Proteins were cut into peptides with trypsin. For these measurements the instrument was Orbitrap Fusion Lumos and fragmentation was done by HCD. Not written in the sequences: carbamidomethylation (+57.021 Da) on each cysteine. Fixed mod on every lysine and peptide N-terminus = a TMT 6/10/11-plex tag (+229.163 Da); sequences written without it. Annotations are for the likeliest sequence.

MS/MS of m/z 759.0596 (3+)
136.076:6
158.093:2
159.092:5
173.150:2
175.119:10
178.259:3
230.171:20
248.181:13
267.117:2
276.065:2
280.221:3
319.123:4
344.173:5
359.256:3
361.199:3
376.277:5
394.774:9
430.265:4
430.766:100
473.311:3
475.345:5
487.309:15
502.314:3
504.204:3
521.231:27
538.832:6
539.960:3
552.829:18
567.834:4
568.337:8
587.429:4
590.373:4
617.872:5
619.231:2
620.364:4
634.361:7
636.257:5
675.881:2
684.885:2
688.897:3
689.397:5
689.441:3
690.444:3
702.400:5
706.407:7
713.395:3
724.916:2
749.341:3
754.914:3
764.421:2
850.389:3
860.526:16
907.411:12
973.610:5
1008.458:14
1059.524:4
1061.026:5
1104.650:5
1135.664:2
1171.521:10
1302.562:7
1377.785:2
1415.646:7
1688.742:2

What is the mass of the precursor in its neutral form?
The expression (m/z − 1.00728) × 3 evaluates to 2274.157 Da.

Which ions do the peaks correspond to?
y1 +R = 175.119, y2 +W = 361.199, y3 +C = 521.231, y4 +D = 636.257, y5 +I = 749.341, y6 +T = 850.389, y7 +G = 907.411, y8 +T = 1008.458, y9 +Y = 1171.521, y10 +M = 1302.562, y11 +I = 1415.646, y14 +GTD = 1688.742, b1 +K = 587.429, b4 +GTD = 860.526, b4(2+) = 430.766, b5 +I = 973.610, b5(2+) = 487.309, b6 +M = 1104.650, b6(2+) = 552.829, b7(2+) +Y = 634.361, b8(2+) +T = 684.885, b9(2+) +G = 713.395, y1-17 = 158.093, y2-17 = 344.173, y3-17 = 504.204, y4-17 = 619.231, b8-18(2+) = 675.881, b10-18(2+) = 754.914, internal DC = 276.065, Y immonium = 136.076, W immonium = 159.092, cleaved tag = 230.171

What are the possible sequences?
KGTDIMYTGTIDCWR, very high